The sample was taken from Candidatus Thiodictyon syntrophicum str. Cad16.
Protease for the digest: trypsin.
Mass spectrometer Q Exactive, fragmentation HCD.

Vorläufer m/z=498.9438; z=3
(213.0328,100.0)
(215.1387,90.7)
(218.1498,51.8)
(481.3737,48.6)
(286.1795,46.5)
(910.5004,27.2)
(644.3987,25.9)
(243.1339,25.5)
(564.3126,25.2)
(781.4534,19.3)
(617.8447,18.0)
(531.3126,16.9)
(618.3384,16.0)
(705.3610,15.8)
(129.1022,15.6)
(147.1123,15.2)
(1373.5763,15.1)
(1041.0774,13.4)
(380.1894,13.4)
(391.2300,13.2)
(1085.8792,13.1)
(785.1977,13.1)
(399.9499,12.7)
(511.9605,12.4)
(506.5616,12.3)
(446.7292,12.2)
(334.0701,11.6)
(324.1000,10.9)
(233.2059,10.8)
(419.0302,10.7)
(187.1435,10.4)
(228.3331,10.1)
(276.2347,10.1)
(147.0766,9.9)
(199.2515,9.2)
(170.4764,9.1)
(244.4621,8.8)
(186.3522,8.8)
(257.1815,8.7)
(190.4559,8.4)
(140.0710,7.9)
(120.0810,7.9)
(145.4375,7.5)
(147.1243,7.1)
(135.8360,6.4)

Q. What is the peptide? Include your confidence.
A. {"LEQTIEHLLAEAK": "99%"}

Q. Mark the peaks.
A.
215.14	a2
218.15	y2
910.50	y8
644.40	y6
243.13	b2
781.45	y7
617.84	y11-H2O²⁺
531.31	y5
618.34	y11-NH3²⁺
129.10	y1-H2O
147.11	y1
380.19	int(IEH)
391.23	y7²⁺

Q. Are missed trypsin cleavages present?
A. Missed cleavages: none.

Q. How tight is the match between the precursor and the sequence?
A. By calculation the m/z is 498.9436, which means an error of +0.4 ppm.